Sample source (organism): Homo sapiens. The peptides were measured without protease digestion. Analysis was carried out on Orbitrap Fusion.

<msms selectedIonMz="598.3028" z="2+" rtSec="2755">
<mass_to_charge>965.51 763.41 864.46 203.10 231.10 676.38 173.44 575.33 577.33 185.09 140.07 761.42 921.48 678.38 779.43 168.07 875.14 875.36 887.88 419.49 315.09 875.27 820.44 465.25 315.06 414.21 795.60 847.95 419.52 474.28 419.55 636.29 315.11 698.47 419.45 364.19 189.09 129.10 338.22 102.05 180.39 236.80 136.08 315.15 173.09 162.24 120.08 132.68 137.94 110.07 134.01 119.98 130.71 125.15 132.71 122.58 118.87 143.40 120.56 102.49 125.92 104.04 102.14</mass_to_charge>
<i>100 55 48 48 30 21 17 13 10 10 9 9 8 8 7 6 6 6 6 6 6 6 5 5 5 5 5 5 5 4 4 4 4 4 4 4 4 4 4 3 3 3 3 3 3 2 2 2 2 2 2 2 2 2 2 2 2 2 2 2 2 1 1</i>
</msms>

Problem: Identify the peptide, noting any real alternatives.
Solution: TETTSTTLRW, 99%

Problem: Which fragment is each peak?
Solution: immonium E = 102.05, int(TS) = 189.09, a2 = 203.10, b2 = 231.10, y3 = 474.28, y4 = 575.33, y5 = 676.38, y6 = 763.41, y7 = 864.46, y8 = 965.51

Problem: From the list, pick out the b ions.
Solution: b2.

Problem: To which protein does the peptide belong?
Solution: Cytochrome P450 2J2 (CYP2J2, P51589), residues 313 to 322.

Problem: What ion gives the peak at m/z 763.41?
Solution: m/z: 763.41 | Ion: y6 | Description: the last 6 residues (STTLRW), charge 1+

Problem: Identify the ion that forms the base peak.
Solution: What appears at m/z 965.51 is y8, namely the last 8 residues (TTSTTLRW), charge 1+.